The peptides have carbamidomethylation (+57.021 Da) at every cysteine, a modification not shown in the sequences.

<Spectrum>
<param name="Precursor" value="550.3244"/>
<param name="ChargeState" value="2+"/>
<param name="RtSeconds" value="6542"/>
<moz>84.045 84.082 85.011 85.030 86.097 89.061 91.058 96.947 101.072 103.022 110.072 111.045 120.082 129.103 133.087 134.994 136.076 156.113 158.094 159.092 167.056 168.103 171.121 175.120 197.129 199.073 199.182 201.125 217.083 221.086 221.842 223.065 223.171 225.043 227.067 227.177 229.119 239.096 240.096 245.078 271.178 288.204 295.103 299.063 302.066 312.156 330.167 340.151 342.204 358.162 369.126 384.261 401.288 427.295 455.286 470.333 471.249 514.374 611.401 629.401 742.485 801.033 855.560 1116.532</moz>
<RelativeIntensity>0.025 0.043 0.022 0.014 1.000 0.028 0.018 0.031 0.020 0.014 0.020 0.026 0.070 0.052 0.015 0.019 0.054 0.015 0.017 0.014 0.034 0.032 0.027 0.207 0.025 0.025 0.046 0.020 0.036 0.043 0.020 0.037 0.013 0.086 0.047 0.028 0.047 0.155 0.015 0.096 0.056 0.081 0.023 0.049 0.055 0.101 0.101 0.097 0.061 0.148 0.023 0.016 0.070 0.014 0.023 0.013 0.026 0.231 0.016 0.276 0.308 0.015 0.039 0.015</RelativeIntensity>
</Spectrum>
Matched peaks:
- 86.097: L/I immonium
- 158.094: y1-17
- 175.120: y1
- 199.182: internal LL-28
- 201.125: internal LD-28
- 217.083: a2
- 227.067: b2-18
- 227.177: internal LL
- 229.119: internal LD
- 245.078: b2
- 271.178: y2-17
- 288.204: y2
- 330.167: a3
- 340.151: b3-18
- 342.204: internal LLD
- 358.162: b3
- 384.261: y3-17
- 401.288: y3
- 455.286: internal LLDL
- 471.249: b4
- 514.374: y4
- 629.401: y5
- 742.485: y6
Ranking: {"[Formyl]-DTLLDLILR": 0.80, "DT[Formyl]LLDLILR": 0.05}
Same sequence; the site is what is uncertain.
Taxon: Kuenenia stuttgartiensis
Precursor neutral mass: 1098.634 Da

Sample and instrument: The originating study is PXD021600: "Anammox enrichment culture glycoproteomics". The study's record names Candidatus Kuenenia stuttgartensis and Candidatus Brocadia sapporoensis. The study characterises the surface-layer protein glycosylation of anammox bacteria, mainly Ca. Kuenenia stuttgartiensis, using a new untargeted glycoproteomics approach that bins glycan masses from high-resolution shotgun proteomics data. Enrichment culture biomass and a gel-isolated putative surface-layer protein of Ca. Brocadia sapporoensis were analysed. Experimental condition: material: enrichment culture biomass. Digestion: trypsin. Peptides were fragmented with HCD and the spectra were recorded on Q Exactive.